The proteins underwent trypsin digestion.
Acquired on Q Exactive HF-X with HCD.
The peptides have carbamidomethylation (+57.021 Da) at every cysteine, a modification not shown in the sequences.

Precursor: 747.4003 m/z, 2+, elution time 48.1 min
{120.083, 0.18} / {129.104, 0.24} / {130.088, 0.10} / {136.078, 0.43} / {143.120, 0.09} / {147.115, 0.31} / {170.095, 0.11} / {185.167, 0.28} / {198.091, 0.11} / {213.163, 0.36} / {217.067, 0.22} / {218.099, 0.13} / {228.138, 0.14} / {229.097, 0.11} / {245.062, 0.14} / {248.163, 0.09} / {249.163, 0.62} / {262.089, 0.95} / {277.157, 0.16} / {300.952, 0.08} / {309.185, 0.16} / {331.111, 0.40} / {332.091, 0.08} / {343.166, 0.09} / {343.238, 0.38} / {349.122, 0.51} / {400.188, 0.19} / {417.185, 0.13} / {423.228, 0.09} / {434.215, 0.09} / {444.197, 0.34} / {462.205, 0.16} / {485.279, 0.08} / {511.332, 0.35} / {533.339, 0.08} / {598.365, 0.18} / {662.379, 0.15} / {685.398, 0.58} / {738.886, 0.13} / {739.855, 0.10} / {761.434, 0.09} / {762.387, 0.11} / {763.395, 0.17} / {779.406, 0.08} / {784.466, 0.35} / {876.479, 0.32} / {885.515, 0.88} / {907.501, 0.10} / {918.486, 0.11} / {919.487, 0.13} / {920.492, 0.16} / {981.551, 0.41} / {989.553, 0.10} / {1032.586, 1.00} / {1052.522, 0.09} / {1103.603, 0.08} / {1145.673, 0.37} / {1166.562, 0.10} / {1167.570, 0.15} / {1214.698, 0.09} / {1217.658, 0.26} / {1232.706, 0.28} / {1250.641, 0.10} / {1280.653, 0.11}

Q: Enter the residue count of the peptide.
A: It contains 14 residues.

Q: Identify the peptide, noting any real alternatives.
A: M[+15.9949]NSLFTVSSPAPVK
ID confidence: almost certain, 99%

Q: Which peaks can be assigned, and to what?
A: {"120.083": "imm. F", "129.104": "y(1)-18", "130.088": "y(1)-17", "147.115": "y(1)", "198.091": "b(2)-64", "245.062": "b(2)-17", "262.089": "b(2)", "331.111": "b(3)-18", "343.166": "internal SSPA", "343.238": "y(3)", "349.122": "b(3)", "434.215": "a(4)", "444.197": "b(4)-18", "462.205": "b(4)", "511.332": "y(5)", "598.365": "y(6)", "685.398": "y(7)", "738.886": "parent-17^2", "784.466": "y(8)", "885.515": "y(9)", "1032.586": "y(10)", "1145.673": "y(11)", "1214.698": "y(12)-18", "1232.706": "y(12)"}
Probable co-eluting peptide: NMDDLKNELFEK (2+, m/z 748.37): y(3) 423.228, y(6) 779.406, y(7) 907.501, y(10) 1250.641